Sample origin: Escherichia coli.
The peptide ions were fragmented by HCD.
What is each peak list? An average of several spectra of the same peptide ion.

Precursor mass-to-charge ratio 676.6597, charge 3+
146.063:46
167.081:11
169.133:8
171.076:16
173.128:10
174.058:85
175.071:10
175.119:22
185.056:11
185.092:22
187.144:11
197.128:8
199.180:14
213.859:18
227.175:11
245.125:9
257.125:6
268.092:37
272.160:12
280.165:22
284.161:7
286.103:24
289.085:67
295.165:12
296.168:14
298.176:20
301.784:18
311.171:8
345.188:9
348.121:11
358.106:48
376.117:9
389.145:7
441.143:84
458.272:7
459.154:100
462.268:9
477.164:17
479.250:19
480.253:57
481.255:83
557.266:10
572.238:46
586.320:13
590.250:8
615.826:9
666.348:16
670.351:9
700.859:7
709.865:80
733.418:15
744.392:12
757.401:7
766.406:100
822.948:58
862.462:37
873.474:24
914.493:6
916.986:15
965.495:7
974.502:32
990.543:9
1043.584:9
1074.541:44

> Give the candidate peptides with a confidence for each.
DS(ph)TLISTRPDEGTLSLSR
Probability: 95%
Alternative assignments: DST(ph)LISTRPDEGTLSLSR (5%)

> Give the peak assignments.
766.406 y14(2+) | 709.865 y13(2+) | 822.948 y15(2+) | 1074.541 y10 | 862.462 y8 | 873.474 y16(2+) | 286.103 b3-H3PO4 | 175.119 y1 | 666.348 y12(2+) | 733.418 y7 | 272.160 int GTL | 185.056 b2-H3PO4 | 615.826 y11(2+) | 345.188 int STR | 245.125 y2-NH3 | 462.268 y4 | 700.859 y13-H2O(2+) | 757.401 y14-H2O(2+) | 458.272 int ISTR

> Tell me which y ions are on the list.
y1, y4, y7, y8, y10, y11, y12, y13, y14, y15 and y16.

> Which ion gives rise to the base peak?
The peak at m/z 766.406 is assigned to y14(2+), which represents the last 14 residues (ISTRPDEGTLSLSR), charge 2+.

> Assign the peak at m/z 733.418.
The signal at m/z 733.418 corresponds to y7, namely the last 7 residues (GTLSLSR), charge 1+.

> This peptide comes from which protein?
Shikimate transporter (shiA, P76350), residues 2 to 19.